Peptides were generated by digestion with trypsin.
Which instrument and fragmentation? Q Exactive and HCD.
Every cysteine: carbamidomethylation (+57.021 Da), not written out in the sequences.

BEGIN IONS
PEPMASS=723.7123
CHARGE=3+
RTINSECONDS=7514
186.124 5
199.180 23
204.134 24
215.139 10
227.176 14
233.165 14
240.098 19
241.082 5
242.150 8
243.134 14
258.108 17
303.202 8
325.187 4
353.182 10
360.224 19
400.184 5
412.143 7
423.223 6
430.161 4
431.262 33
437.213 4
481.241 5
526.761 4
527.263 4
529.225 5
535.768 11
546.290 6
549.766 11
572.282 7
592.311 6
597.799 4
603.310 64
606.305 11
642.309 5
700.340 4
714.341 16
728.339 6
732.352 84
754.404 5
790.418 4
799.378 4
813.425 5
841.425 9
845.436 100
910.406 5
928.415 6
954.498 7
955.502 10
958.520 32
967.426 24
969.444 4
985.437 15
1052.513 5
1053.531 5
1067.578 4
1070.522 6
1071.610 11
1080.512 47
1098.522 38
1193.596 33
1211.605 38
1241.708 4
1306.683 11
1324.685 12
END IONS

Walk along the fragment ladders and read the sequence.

In neutral form, the 3+ precursor at m/z 723.7123 has a mass of 2168.115 Da.

y series, C-terminal residue first, counted from water plus a proton (19.018):
y2 204.134: +185.116 = possibly G + K (order not shown)
y3 303.202: +99.068 = V
y4 360.224: +57.022 = G
y5 431.262: +71.038 = A
y6 546.290: +115.028 = D
y7 603.310: +57.020 = G
y8 732.352: +129.042 = E
y9 845.436: +113.084 = L/I
y10 958.520: +113.084 = L/I
y11 1071.610: +113.090 = L/I
y13 1241.708: +170.098 = possibly A + V, or G + L/I (order not shown)
Delta (MH+ - last y): 927.41 = a gap, left open

From the N-terminus, the b series, with one proton (1.007) as its origin:
b2 258.108: +257.101 = possibly A + W, or C(+57.02) + P, or E + Q (order not shown)
b(n) 799.378: +541.270 = a gap, left open
b(n) 928.415: +129.037 = E
b(n) 985.437: +57.022 = G
b(n) 1098.522: +113.085 = L/I
b(n) 1211.605: +113.083 = L/I
b(n) 1324.685: +113.080 = L/I

From these steps alone: (257.101 Da)(541.270 Da)EGLLLLEGDAGV(185.116 Da). L is written for L/I.

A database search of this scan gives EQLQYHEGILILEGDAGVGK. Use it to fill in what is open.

The gap of 257.101 is EQ, calculated 257.101.
The gap of 541.270 is LQYH, calculated 541.265.
The gap of 185.116 is GK, calculated 185.116.
Whole peptide: calculated 2168.111 Da, measured 2168.115.

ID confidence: secure
Annotation: 204.134 is y2, 303.202 is y3, 360.224 is y4, 431.262 is y5, 546.290 is y6, 603.310 is y7, 732.352 is y8, 845.436 is y9, 423.223 is y9^2, 958.520 is y10, 1071.610 is y11, 1241.708 is y13, 754.404 is y15^2, 258.108 is b2, 799.378 is b6, 928.415 is b7, 985.437 is b8, 1098.522 is b9, 549.766 is b9^2, 1211.605 is b10, 606.305 is b10^2, 1324.685 is b11, 186.124 is y2-18, 714.341 is y8-18, 240.098 is b2-18, 241.082 is b2-17, 353.182 is b3-18, 481.241 is b4-18, 910.406 is b7-18, 967.426 is b8-18, 1080.512 is b9-18, 1193.596 is b10-18, 597.799 is b10-17^2, 1306.683 is b11-18, 1070.522 is a9, 199.180 is internal IL-28, 215.139 is internal LE-28, 227.176 is internal IL, 242.150 is internal QL, 243.134 is internal LE, 437.213 is internal HEGI